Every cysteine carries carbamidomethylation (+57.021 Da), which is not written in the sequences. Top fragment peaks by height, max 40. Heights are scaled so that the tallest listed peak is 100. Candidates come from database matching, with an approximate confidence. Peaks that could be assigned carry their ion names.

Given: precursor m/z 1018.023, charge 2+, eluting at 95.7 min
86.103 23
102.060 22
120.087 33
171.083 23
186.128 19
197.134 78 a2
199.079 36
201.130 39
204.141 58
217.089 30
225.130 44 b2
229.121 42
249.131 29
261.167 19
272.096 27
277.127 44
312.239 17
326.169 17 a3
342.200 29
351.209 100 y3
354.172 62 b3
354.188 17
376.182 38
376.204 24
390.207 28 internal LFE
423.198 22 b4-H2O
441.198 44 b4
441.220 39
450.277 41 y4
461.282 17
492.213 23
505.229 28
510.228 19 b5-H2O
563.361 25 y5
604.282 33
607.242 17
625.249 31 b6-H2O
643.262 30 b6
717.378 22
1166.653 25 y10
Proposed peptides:
  [Gln->pyro-Glu]-QLESSDLLDLFEVLVFGK (0.90)
Molecular formula: C95H147N19O30; Matched intensity: 43%; Cleavages seen: 8 of 17; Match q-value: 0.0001; From protein: UPF0174 protein HP_1588 (HP_1588, O26107); Organism: Helicobacter pylori; Order not shown by the fragments: Q1-L2, S5-D6, D9-V13, F16-K18

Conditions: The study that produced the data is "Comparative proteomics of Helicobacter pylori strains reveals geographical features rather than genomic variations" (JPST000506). Experimental condition: organism: Helicobacter pylori. The digestion used trypsin.